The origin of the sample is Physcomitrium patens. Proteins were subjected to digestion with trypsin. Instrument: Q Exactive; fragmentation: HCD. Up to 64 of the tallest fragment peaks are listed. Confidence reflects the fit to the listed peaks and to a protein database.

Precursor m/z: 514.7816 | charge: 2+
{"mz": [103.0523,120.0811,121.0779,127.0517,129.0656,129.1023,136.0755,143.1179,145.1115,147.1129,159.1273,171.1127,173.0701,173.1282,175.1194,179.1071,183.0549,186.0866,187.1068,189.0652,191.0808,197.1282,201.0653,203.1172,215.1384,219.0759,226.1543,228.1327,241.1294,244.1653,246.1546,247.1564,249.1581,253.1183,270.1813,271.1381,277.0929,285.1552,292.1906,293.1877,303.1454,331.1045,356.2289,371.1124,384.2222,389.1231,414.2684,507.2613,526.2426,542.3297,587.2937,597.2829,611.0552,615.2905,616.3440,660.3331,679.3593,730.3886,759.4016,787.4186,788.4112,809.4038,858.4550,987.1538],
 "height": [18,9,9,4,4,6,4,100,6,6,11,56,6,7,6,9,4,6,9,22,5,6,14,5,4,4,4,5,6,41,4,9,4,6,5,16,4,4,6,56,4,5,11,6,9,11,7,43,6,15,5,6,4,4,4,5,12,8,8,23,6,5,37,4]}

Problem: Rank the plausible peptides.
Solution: GIAGGMGAGLPK (prob. 0.99)

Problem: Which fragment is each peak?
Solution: y1+ +K = 147.1129, y2+ +P = 244.1653, y4+ +GL = 414.2684, y6+ +GA = 542.3297, y8+ +GM = 730.3886, y9+ +G = 787.4186, y10+ +A = 858.4550, b2+ +GI = 171.1127, b8+ = 615.2905, y1-H2O+ = 129.1023, y2-H2O+ = 226.1543, b7-H2O+ = 526.2426, b8-H2O+ = 597.2829, a2+ = 143.1179, a8+ = 587.2937, int. AG = 129.0656, int. AGG = 186.0866

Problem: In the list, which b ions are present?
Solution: b2 and b8.

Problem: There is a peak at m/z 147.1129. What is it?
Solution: m/z 147.1129, ion y1+, the last residue (K), charge 1+.

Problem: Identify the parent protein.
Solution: Large ribosomal subunit protein uL15/eL18 domain-containing protein (LOC112276144, A0A2K1IIE5), residues 146 to 157 (not unique: other genes encoding it, 2).

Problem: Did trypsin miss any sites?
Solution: No site was missed.